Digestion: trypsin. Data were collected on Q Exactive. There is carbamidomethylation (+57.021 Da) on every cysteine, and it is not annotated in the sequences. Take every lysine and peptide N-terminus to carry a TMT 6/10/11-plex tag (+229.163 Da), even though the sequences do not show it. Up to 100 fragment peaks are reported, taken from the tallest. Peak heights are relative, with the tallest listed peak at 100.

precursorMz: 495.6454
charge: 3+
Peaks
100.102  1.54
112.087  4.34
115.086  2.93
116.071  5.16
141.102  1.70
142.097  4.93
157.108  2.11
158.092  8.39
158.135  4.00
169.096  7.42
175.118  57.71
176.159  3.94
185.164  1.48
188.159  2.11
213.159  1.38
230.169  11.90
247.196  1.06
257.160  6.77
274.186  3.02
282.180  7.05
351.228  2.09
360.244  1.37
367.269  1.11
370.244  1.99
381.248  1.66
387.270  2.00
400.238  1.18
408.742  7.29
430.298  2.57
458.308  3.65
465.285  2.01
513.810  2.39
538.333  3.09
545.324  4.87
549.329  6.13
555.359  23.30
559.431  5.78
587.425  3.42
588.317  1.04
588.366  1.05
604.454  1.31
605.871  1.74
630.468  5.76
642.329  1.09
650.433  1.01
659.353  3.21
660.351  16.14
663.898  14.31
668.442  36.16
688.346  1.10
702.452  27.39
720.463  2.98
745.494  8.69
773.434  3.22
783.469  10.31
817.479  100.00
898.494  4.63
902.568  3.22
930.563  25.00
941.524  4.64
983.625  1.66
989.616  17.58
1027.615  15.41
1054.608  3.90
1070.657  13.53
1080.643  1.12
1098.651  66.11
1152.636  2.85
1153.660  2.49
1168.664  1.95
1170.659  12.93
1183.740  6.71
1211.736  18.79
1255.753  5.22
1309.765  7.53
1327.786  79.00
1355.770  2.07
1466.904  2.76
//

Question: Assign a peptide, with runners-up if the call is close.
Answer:
* KDDLPAIVR | high, 99%

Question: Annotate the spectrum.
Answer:
112.087,imm R-NH3
141.102,int. PA-CO
157.108,y1-H2O
158.092,y1-NH3
169.096,int. PA
175.118,y1
185.164,int. IV-CO
213.159,int. IV
230.169,tag ion
257.160,y2-NH3
274.186,y2
282.180,int. LPA
370.244,y3-NH3
381.248,int. PAIV
387.270,y3
400.238,b3-H2O++
458.308,y4
538.333,y5-NH3
555.359,y5
559.431,a1
587.425,b1
668.442,y6
702.452,b2
783.469,y7
817.479,b3
898.494,y8
902.568,a4
930.563,b4
1027.615,b5
1070.657,a6
1080.643,b6-H2O
1098.651,b6
1183.740,a7
1211.736,b7